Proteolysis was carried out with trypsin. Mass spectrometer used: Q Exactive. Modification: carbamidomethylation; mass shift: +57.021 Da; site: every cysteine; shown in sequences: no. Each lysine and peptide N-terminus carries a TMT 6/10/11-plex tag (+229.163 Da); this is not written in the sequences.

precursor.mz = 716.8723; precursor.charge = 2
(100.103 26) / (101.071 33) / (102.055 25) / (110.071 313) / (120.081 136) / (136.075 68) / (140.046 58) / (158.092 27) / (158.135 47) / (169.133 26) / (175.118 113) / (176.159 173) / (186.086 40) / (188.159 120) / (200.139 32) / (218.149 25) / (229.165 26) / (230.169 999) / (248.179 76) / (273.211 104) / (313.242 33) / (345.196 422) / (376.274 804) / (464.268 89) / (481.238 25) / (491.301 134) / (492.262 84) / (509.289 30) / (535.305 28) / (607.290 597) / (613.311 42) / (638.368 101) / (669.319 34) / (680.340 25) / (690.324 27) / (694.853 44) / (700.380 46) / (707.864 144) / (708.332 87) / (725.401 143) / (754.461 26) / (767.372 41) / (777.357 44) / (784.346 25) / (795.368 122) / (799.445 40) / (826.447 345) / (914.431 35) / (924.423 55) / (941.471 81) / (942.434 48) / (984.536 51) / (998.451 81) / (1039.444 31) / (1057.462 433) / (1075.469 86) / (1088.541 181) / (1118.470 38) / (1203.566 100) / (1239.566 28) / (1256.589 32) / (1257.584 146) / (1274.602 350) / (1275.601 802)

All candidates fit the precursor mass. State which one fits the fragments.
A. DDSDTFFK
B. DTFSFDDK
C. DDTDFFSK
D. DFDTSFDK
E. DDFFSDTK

D.

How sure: 0.99
Annotated peaks:
376.274	y1+
491.301	y2+
638.368	y3+
725.401	y4+
826.447	y5+
941.471	y6+
1088.541	y7+
345.196	b1+
492.262	b2+
607.290	b3+
708.332	b4+
795.368	b5+
942.434	b6+
1057.462	b7+
690.324	b4-H2O+
777.357	b5-H2O+
924.423	b6-H2O+
1039.444	b7-H2O+
464.268	a2+
680.340	a4+
767.372	a5+
707.864	parent-H2O++
120.081	Imm-F
230.169	whole tag